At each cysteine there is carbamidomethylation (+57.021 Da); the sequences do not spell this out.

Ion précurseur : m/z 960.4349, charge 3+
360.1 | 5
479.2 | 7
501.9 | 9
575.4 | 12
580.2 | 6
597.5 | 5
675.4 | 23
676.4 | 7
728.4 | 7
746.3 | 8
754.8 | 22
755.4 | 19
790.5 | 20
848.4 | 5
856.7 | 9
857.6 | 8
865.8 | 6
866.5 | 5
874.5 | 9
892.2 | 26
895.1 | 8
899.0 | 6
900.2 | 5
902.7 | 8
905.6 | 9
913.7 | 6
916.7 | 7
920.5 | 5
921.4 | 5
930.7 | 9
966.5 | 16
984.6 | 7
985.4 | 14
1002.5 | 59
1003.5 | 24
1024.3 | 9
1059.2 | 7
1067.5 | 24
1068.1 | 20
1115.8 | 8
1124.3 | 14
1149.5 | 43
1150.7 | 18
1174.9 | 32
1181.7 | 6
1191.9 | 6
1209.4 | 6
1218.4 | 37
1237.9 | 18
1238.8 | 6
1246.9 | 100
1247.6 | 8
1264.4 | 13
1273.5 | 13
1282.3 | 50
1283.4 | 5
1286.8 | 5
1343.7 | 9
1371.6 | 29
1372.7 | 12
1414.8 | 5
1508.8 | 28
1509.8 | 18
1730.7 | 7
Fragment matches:
- y6, 675.4
- y7, 790.5
- y9, 1002.5
- y9²⁺, 501.9
- y10, 1149.5
- y10²⁺, 575.4
- y13, 1508.8
- y13²⁺, 754.8
- y17²⁺, 966.5
- y18²⁺, 1024.3
- y19²⁺, 1067.5
- y20²⁺, 1124.3
- y21²⁺, 1174.9
- y22²⁺, 1218.4
- y23²⁺, 1246.9
- y24²⁺, 1282.3
- y26³⁺, 916.7
- b8, 746.3
- b14, 1371.6
- b17, 1730.7
- b17²⁺, 865.8
- y9-H2O, 984.6
- y9-NH3, 985.4
- y11-NH3, 1247.6
- b8-H2O, 728.4
- a10, 920.5
- y6 iso1, 676.4
- y9 iso1, 1003.5
- y10 iso1, 1150.7
- b14 iso1, 1372.7
- y13 iso1, 1509.8
Possible peptides: {"MGQAGSTISN[Deamidated]SHAQPFDFPDDSQNAKK": "85%", "MGQAGSTISNSHAQ[Deamidated]PFDFPDDSQNAKK": "10%"}
Localization is not certain.
Elemental formula: C121H183N35O45S
Calculated monoisotopic mass: 2878.2828 Da
Cleavages seen: 14 of 26
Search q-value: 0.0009
Protein match: Gap junction alpha-1 protein (Gja1, P23242)
Taxon: Mus musculus
Neutral mass: 2878.283 Da
Residues the ladder does not order: G2-Q3, S11-Q14, P15-D17, P19-D20, S22-K27

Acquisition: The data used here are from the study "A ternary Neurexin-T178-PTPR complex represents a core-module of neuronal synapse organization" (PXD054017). Organisms in this study: Mus musculus and Rattus norvegicus. Sample details: material: brain membrane fraction; treatment: affinity purification with anti-XKR6; method: Orbitrap Elite, CID top10. Proteins were cut into peptides with trypsin. Fragment masses are of low resolution, good to about 0.5 m/z.